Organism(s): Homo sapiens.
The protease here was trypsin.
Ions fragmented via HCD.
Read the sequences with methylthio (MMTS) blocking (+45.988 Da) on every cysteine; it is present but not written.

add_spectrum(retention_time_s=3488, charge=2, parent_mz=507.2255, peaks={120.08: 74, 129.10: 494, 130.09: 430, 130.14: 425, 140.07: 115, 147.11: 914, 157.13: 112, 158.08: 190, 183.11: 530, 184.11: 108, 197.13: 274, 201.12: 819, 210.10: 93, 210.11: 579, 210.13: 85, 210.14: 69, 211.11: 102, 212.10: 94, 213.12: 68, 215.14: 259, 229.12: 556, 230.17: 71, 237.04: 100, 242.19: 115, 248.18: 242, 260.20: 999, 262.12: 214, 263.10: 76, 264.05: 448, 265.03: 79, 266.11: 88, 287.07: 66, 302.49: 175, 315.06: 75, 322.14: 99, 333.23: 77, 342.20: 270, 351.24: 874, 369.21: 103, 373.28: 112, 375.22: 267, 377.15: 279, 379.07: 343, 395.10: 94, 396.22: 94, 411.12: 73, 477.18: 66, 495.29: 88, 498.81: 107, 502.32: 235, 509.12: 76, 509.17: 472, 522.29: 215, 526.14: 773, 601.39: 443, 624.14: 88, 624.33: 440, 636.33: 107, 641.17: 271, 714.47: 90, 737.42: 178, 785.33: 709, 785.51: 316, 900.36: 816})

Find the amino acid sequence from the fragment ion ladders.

For precursor m/z 507.2255 and charge 2+: neutral mass 1012.436 Da.

y ions: C-terminus first, starting mass water plus a proton (19.018):
y1 147.11: +128.09 = K
y2 260.20: +113.09 = L/I
y3 375.22: +115.02 = D
y4 522.29: +147.07 = F
y5 636.33: +114.04 = N
y6 785.33: +149.00 = C(+45.99)
y7 900.36: +115.03 = D
How far from the last y ion to MH+? 113.08 = L/I

The match is the peptide LDCNFDIK. Its calculated mass is 1012.436 Da. The masses do not tell L from I, so that choice is not read from the ladders.

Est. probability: 0.99
Fragment ions: 260.20 y2 | 147.11 y1 | 201.12 a2 | 900.36 y7 | 526.14 internal DCNF | 785.33 y6 | 229.12 b2 | 129.10 y1-H2O | 130.09 y1-NH3 | 379.07 internal DCN | 377.15 internal NFD | 375.22 y3 | 522.29 y4 | 242.19 y2-H2O | 636.33 y5 | 211.11 b2-H2O | 120.08 Imm-F | 411.12 internal CNF